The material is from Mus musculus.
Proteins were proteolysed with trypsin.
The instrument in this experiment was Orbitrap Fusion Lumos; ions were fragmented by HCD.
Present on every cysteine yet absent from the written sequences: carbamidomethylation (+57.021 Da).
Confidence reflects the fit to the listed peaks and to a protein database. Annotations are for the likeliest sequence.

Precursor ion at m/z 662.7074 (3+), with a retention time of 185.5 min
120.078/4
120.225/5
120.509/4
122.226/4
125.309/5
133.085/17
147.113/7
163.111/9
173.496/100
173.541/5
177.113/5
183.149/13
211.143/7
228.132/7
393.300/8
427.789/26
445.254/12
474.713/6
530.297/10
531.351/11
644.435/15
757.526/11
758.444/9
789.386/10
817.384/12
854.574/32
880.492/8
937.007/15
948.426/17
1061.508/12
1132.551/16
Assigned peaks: y1 +K 147.113 | y5 531.351 | y6 +I 644.435 | y7 +L 757.526 | y8 +P 854.574 | y8^2 427.789 | y17^2 937.007 | b2 +IN 228.132 | b7 817.384 | b8 +M 948.426 | b9 +L 1061.508 | b10 +A 1132.551 | a7 789.386 | int(PL-CO) 183.149 | int(PL) 211.143
Assignment: INQDPQVMLAPLISIALK, carrying a sodium ion in place of a proton (+21.982 Da) at an undetermined site
Conf.: high, 90%
Close rivals: none close
Protein: Phosphoglucomutase-1 (Pgm1, Q9D0F9)
Position in protein: 528-545
Species: Mus musculus
Precursor neutral mass: 1985.100 Da